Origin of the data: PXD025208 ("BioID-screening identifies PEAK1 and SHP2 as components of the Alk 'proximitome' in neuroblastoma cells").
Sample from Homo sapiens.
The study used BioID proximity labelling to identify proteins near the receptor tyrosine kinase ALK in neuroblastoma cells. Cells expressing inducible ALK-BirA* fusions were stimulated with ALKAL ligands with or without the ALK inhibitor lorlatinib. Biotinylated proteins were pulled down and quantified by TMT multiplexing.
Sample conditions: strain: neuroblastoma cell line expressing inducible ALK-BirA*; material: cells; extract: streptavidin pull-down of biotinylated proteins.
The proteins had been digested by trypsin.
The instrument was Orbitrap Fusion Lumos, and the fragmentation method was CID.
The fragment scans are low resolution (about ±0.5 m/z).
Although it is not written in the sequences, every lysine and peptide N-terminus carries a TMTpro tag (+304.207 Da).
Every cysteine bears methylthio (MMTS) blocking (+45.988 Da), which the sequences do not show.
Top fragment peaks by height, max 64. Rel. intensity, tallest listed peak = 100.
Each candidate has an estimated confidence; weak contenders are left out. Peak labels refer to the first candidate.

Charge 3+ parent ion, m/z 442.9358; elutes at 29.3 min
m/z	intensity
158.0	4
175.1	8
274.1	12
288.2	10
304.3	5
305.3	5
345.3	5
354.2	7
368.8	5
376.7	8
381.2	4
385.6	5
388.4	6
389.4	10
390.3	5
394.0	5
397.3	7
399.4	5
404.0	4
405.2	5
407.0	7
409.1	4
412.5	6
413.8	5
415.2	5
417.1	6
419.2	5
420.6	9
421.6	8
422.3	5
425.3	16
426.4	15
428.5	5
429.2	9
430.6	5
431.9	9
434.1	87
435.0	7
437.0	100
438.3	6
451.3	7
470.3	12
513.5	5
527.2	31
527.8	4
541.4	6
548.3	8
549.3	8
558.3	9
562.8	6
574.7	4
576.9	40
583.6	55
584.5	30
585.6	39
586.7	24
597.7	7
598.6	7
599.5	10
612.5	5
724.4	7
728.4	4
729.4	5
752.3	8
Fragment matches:
175.1 → y1
274.1 → y2
470.3 → y4
541.4 → y5
752.3 → y7
376.7 → y7++
434.1 → y8++
288.2 → b2++
429.2 → b5++
527.2 → b7++
576.9 → b8++
558.3 → b2-NH3
437.0 → precursor-H2O+++
Possible sequences: {"RNPNAPVVR": "fairly high, 95%"}
Modified residues: only the fixed ones; Formula: C51[13C]7H100N18[15N]2O15; Calculated monoisotopic mass: 1325.7853 Da; Matched intensity: 43%; Backbone bonds with an ion: 6 of 8; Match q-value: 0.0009; Precursor neutral mass: 1325.786 Da; Order not shown by the fragments: P3-N4, P6-V7